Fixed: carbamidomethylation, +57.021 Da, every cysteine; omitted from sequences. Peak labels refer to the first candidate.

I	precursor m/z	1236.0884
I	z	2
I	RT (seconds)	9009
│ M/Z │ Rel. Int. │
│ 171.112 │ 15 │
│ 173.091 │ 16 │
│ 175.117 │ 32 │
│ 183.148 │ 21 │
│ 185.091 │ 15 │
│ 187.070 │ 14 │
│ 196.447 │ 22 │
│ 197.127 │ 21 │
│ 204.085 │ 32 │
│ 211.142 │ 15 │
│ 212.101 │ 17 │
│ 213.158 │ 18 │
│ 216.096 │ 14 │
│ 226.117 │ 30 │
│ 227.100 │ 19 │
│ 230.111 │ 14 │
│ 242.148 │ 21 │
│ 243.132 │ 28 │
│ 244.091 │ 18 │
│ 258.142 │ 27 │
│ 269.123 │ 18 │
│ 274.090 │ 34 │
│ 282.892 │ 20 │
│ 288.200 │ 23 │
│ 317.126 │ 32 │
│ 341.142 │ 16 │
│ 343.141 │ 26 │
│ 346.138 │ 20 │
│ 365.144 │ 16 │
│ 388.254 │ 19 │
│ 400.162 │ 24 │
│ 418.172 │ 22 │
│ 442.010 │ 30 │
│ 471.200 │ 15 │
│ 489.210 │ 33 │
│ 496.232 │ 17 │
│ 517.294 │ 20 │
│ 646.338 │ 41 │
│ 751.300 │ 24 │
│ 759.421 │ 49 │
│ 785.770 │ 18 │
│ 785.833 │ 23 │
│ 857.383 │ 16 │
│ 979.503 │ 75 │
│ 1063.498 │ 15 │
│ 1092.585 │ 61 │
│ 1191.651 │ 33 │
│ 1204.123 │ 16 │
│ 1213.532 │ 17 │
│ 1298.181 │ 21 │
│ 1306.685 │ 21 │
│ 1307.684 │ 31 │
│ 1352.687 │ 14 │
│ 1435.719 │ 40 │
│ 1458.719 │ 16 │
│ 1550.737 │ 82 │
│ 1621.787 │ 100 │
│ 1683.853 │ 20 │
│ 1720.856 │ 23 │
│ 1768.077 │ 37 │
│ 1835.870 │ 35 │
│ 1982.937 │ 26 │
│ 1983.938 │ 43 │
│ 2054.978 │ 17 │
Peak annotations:
171.112,VA internal
173.091,TA internal
187.070,AD internal
212.101,QT-H2O internal
213.158,VL internal
230.111,QT internal
242.148,LQ internal
243.132,LE internal
258.142,y2-NH3
317.126,b3
388.254,y3
400.162,b4-H2O
418.172,b4
471.200,b5-H2O
489.210,b5
517.294,y4
646.338,y5
751.300,b7
759.421,y6
979.503,y8
1092.585,y9
1191.651,y10
1306.685,y11
1307.684,y11 iso1
1435.719,y12
1550.737,y13
1621.787,y14
1720.856,y15
1835.870,y16
1982.937,y17
1983.938,y17 iso1
Possible peptides:
  MGQTAFDVADEDVLGYLEELQK | secure, 99%
Modifications: none | Molecular formula: C108H167N25O39S | Error: +2.0 ppm | Source protein: Protein phosphatase 1 regulatory subunit (PPP1R12A, A0A671XEX0) | Residues: 264-285 | Taxon: Sparus aurata | Neutral mass: 2470.162 Da | Stretches of unproven order: M1-Q3, G15-Y16, L20-K22

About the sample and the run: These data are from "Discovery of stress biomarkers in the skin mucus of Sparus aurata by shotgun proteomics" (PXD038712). The sample was sourced from Sparus aurata. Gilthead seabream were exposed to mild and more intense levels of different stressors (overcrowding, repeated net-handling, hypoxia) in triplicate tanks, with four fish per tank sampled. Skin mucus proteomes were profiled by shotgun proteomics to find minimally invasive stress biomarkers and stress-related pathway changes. Sample details: material: skin mucus; treatment: hypoxia. Protease: trypsin. Measurements were performed with Q Exactive as the instrument.